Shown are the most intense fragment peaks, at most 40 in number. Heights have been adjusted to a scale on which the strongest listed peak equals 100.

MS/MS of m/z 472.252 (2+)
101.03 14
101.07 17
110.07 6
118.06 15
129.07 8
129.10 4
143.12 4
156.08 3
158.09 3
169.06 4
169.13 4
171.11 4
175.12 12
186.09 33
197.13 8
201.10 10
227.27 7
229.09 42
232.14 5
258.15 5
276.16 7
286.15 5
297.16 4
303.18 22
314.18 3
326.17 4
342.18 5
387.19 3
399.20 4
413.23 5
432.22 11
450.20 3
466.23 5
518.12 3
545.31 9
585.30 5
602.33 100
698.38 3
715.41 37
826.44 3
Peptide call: [Carbamyl]-GQIGLEQR
P(correct): 0.90
Molecular formula: C38H66N14O14
Bonds covered: 7 of 7
Observed mass: 942.489 Da
Fragment annotation: 101.03 b1; 101.07 imm. Q; 143.12 int IG-CO; 158.09 y1-NH3; 171.11 int IG; 175.12 y1; 201.10 a2; 229.09 b2; 286.15 y2-NH3; 303.18 y2; 314.18 a3; 342.18 b3; 399.20 b4; 413.23 y7-H2O 2+; 432.22 y3; 545.31 y4; 585.30 y5-NH3; 602.33 y5; 698.38 y6-NH3; 715.41 y6; 826.44 y7-NH3

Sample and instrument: Proteins were proteolysed with trypsin. Fragmentation type: HCD.